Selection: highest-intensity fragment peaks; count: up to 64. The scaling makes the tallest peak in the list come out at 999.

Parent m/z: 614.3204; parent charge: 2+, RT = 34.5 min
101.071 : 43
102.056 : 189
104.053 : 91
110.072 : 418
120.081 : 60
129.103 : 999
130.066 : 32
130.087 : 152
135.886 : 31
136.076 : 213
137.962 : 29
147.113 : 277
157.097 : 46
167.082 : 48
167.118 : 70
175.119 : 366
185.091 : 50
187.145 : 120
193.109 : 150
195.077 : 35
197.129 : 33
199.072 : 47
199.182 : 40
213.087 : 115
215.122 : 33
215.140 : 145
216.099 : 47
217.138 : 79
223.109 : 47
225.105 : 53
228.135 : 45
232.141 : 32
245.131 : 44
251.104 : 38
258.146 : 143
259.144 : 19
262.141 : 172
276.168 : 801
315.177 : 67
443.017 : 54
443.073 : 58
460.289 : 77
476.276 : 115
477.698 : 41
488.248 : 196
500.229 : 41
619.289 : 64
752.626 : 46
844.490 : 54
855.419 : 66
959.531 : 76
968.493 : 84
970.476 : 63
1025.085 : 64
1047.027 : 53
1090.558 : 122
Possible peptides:
1. KMLSYETLDK, 0.99
Modifications: none | Molecular formula: C54H90N12O18S | Error: +3.7 ppm | Explained intensity: 35% | Bond coverage: 5 of 9 | Protein: Tyrosine--tRNA ligase (tyrS, A0A0B7H1I0) | Location: 88-97 | Order not fixed by the main ion series: K1-M2, S4-E6, T7-L8
Labelled peaks:
* 129.103 = y1-H2O
* 147.113 = y1
* 136.076 = imm. Y
* 102.056 = imm. E
* 262.141 = y2
* 130.087 = y1-NH3
* 476.276 = y4
* 104.053 = imm. M
* 968.493 = y8
* 855.419 = y7

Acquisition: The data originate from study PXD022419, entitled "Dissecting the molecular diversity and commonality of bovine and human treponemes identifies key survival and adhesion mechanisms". Conditions of this sample: material: cell pellet. The proteins had been digested by trypsin. Which instrument? Q Exactive.